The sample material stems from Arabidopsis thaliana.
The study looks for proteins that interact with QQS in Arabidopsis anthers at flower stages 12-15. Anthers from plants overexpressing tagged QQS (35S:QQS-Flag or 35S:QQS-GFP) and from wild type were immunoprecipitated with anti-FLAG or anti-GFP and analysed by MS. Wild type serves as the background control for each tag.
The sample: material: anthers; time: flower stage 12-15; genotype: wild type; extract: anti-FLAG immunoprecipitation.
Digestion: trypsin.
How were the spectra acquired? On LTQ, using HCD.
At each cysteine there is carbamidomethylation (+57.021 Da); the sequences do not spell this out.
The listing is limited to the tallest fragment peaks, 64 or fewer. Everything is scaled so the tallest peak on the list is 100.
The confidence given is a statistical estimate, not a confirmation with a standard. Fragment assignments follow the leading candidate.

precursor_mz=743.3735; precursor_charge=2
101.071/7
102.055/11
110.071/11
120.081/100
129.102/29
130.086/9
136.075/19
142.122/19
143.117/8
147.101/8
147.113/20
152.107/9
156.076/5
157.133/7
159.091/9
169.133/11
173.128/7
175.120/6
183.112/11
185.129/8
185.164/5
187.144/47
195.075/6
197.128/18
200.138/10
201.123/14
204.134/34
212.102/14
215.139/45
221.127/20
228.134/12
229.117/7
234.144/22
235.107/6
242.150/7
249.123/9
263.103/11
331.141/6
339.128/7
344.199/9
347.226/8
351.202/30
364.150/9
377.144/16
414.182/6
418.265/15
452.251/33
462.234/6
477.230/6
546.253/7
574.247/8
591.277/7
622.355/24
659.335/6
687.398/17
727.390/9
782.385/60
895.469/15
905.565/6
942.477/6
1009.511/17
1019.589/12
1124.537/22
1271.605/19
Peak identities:
147.113,y1+
204.134,y2+
351.202,y3+
452.251,y4+
622.355,y6+
782.385,y7+
895.469,y8+
1009.511,y9+
1124.537,y10+
1271.605,y11+
215.139,b2+
477.230,b4+
591.277,b5+
129.102,y1-H2O+
130.086,y1-NH3+
197.128,b2-H2O+
344.199,b3-H2O+
574.247,b5-NH3+
187.144,a2+
200.138,int. NI-CO
221.127,int. TF-CO
228.134,int. NI
235.107,int. FD-CO
249.123,int. TF
263.103,int. FD
331.141,int. ICG
364.150,int. TFD
377.144,int. FDN
120.081,immonium F
Call: LTFDNICGLTFGK
Confidence: 0.99
PTMs: only the fixed ones; Explained intensity: 66%; Bonds covered: 10 of 12; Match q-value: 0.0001; Observed mass: 1484.732 Da; Residues the ladder does not order: L1-T2, G8-L9